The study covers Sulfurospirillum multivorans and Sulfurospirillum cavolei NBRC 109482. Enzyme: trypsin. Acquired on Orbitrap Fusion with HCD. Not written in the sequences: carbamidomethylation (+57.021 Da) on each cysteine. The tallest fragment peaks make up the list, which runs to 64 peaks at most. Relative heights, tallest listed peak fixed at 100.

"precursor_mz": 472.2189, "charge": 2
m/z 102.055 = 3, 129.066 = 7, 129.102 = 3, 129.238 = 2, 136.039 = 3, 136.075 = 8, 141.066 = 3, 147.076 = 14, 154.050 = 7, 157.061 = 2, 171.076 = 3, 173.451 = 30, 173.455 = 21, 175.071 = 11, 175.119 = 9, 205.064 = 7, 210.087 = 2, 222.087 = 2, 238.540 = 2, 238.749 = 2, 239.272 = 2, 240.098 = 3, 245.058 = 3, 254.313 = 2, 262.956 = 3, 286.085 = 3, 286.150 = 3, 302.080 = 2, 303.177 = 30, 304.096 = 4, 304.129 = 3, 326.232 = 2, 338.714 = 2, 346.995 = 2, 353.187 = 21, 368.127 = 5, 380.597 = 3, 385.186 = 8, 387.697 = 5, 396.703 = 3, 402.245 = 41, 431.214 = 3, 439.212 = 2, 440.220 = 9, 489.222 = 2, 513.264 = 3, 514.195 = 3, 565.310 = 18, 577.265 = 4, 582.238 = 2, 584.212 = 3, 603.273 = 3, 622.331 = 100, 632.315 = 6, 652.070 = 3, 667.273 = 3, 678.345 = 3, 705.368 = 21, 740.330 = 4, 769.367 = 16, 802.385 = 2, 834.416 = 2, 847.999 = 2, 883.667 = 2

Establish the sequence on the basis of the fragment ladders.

The precursor appears at m/z 472.2189 with charge 2+; its neutral mass is 942.423 Da.

We read the y series from the C-terminus, starting from water plus a proton (19.018):
y1 175.119: +156.101 = R
y(n) 303.177: +128.058 = a gap that may be Q, or A + G (this step gives no order)
y(n) 402.245: +99.068 = V
y(n) 565.310: +163.065 = Y
y(n) 622.331: +57.021 = G
y(n) 769.367: +147.036 = M(+15.99)
Delta (MH+ - last y): 174.06 = a mass that would fit S + S

Combined: <174.06>M(ox)GYV<128.058>R. These steps give only the mass of each gap.

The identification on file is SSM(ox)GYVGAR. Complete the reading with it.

SS accounts for the 174.06 gap (calc. 174.064).
GA accounts for the 128.058 gap (calc. 128.059).
Total: 942.423 Da calculated, 942.423 Da from the precursor.

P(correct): 0.99
Identified fragments: 129.066: int(GA), 136.075: imm. Y, 147.076: a2+, 157.061: b2-H2O+, 175.071: b2+, 175.119: y1+, 205.064: int(M(ox)G), 286.150: y3-NH3+, 303.177: y3+, 304.096: b3-H2O+, 353.187: y7-CH4SO++, 368.127: int(M(ox)GY), 385.186: y7++, 402.245: y4+, 440.220: p-CH4SO++, 565.310: y5+, 577.265: b6-CH4SO+, 622.331: y6+, 705.368: y7-CH4SO+, 769.367: y7+